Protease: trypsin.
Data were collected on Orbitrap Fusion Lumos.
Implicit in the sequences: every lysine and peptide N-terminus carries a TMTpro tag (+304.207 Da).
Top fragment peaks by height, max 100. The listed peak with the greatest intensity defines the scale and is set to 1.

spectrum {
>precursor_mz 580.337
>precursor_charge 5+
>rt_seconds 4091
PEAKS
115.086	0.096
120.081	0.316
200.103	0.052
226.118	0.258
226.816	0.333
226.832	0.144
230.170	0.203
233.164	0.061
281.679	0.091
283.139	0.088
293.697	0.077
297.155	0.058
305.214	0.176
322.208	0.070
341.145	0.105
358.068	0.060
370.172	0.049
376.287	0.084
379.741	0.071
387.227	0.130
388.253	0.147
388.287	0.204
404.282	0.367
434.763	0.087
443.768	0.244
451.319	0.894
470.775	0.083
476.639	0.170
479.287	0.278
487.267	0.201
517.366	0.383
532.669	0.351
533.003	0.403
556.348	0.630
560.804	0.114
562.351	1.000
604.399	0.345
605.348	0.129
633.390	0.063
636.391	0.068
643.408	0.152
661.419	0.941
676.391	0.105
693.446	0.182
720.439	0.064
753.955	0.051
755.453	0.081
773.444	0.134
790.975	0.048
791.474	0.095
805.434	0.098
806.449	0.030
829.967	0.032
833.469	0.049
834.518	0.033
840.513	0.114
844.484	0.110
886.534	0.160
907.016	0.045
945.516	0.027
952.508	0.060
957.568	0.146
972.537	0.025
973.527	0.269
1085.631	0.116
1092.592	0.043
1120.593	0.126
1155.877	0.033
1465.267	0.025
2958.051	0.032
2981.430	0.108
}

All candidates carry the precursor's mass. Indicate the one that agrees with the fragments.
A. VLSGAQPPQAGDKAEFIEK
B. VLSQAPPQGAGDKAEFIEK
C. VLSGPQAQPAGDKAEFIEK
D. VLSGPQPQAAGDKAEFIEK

C; VLSGPQAQPAGDKAEFIEK.

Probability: 0.99
Assignments: immonium F (120.081), internal-QA (200.103), internal-PQ (226.118), y2-H2O^2+ (281.679), internal-GPQ (283.139), internal-PQA (297.155), tag ion (305.214), internal-PAGD (341.145), internal-SGPQ (370.172), a1 (376.287), b1 (404.282), y1 (451.319), b2 (517.366), y2-H2O (562.351), b3 (604.399), internal-KAE (633.390), b4-H2O (643.408), b4 (661.419), internal-AGDK (676.391), y3 (693.446), internal-PAGDK (773.444), y4 (840.513), internal-PAGDKA (844.484), b6 (886.534), y11^2+ (907.016), b7 (957.568), b8 (1085.631)